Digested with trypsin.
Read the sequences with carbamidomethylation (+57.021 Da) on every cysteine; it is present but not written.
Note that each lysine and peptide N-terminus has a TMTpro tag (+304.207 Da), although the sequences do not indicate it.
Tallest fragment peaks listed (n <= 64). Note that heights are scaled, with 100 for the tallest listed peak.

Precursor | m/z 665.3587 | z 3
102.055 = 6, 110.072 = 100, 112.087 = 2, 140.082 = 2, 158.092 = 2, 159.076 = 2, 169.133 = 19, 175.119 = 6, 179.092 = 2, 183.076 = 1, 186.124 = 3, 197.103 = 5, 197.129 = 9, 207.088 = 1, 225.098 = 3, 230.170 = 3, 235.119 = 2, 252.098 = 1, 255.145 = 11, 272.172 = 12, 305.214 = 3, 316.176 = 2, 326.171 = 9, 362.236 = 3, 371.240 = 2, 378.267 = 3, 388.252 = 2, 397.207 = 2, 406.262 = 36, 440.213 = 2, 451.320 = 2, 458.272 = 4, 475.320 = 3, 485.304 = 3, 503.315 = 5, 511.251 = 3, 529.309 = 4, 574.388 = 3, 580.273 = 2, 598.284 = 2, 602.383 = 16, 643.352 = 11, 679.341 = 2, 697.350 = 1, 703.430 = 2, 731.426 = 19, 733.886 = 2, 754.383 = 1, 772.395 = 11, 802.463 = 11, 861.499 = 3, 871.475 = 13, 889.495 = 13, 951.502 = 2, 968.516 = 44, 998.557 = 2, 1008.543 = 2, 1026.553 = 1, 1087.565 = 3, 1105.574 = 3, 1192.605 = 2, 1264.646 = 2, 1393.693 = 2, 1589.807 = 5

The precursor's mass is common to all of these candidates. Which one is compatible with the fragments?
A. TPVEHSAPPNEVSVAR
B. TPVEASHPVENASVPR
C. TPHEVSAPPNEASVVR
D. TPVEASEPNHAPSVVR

Answer: B

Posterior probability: 0.99
Annotation:
Imm-H: 110.072
y_9: 968.516
b_1: 406.262
PV-CO internal: 169.133
b_4: 731.426
b_3: 602.383
b_6: 889.495
y_2: 272.172
y_7: 772.395
y_6: 643.352
y_2-NH3: 255.145
b_5: 802.463
PV internal: 197.129
PVE internal: 326.171
Imm-E: 102.055
y_1: 175.119
SH-CO internal: 197.103
b_2: 503.315
y_5: 529.309
y_4: 458.272
SH internal: 225.098
PVENA internal: 511.251
y_10: 1105.574
whole tag: 305.214
a_3: 574.388
y_3++: 186.124
a_1: 378.267
b_2-H2O: 485.304
y_10-H2O: 1087.565
a_6: 861.499
a_2: 475.320
a_4: 703.430
Imm-R-NH3: 112.087
AS internal: 159.076
HP internal: 235.119
b_7-H2O: 1008.543
PVEA internal: 397.207
a_7: 998.557
PVEN internal: 440.213
y_3: 371.240
y_11: 1192.605
y_1-NH3: 158.092
PVENAS internal: 598.284
SH-H2O internal: 207.088
b_7: 1026.553
y_7-H2O: 754.383